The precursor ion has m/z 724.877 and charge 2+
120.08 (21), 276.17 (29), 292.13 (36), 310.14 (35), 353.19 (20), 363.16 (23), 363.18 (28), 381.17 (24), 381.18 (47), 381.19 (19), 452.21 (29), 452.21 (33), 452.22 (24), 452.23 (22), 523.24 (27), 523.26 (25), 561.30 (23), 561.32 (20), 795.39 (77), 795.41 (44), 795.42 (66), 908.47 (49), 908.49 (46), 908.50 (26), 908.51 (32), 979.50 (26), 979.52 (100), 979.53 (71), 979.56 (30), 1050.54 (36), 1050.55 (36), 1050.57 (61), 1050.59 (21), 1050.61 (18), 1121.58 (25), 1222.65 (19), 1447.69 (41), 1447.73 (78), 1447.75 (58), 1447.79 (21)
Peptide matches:
#1 EPTAAAIAYGLDRT: 99%
Elemental formula: C63H101N17O22 | Monoisotopic mass: 1447.7307 Da | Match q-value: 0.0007 | Organism: Homo sapiens | Observed mass: 1447.739 Da
Assigned peaks:
276.17  y2
292.13  int. AYG
310.14  b3-18
381.18  b4-18
452.21  b5-18
523.26  b6-18
561.30  y5
795.41  y7
908.49  y8
979.52  y9
1050.55  y10
1121.58  y11
1222.65  y12

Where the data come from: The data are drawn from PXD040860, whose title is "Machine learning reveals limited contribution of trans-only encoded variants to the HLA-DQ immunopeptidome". The sample was sourced from Homo sapiens. Recorded for this sample: run type: fraction series; strain: IHW09075; material: HLA-homozygous B lymphoblastoid cells; medium: RPMI with 15% fetal bovine serum and sodium pyruvate; extract: HLA-DQ-bound peptides (SPVL3 antibody affinity eluate); fraction: RP-HPLC fraction 21. The peptides were measured without protease digestion. The measurements were made on TripleTOF 5600.